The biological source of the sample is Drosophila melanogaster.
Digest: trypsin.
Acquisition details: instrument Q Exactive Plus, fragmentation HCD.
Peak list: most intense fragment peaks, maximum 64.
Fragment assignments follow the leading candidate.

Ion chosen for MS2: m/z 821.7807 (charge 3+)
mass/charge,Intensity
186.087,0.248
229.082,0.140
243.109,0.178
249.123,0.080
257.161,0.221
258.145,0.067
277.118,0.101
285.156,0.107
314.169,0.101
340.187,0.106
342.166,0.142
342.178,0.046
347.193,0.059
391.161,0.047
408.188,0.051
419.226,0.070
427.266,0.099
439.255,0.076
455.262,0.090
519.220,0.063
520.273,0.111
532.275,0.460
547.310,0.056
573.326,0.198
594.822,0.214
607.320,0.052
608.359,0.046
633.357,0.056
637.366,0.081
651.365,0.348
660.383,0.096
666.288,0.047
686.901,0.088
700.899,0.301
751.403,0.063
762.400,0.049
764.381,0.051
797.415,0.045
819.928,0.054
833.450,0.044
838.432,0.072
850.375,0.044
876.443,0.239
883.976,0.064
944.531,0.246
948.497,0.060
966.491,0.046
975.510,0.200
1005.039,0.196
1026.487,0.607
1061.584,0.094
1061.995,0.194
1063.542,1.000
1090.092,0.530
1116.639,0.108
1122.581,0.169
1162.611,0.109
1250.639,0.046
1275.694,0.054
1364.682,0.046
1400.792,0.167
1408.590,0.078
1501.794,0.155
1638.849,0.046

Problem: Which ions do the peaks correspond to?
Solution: y(3) at 347.193 | y(5) at 547.310 | y(7) at 838.432 | y(8) at 966.491 | y(9) at 1063.542 | y(9)++ at 532.275 | y(10) at 1162.611 | y(11) at 1275.694 | y(13) at 1501.794 | y(13)++ at 751.403 | y(14) at 1638.849 | y(14)++ at 819.928 | y(15)++ at 883.976 | y(16)++ at 948.497 | y(17)++ at 1005.039 | y(18)++ at 1061.584 | y(19)++ at 1090.092 | b(3) at 186.087 | b(4) at 285.156 | b(5) at 342.178 | b(6) at 455.262 | b(12)++ at 594.822 | b(13)++ at 651.365 | b(14) at 1400.792 | b(14)++ at 700.899 | y(2)-H2O at 258.145 | b(10)-H2O at 944.531 | a(4) at 257.161 | a(6) at 427.266 | internal LAE at 314.169 | internal PEL at 340.187 | internal PELV at 439.255

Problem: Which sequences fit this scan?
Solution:
  GGAVGILEKHPELVPQYQSLAEK, 0.99
Probably co-isolated: FENQFVNEITSGQK, charge 2, m/z 820.90; its peaks: b(2) at 277.118 | b(3) at 391.161 | y(4) at 419.226 | b(4) at 519.220 | y(5) at 520.273 | y(6) at 633.357 | b(5) at 666.288 | y(7) at 762.400 | y(8) at 876.443 | y(9) at 975.510 | y(10) at 1122.581 | y(11) at 1250.639 | y(12) at 1364.682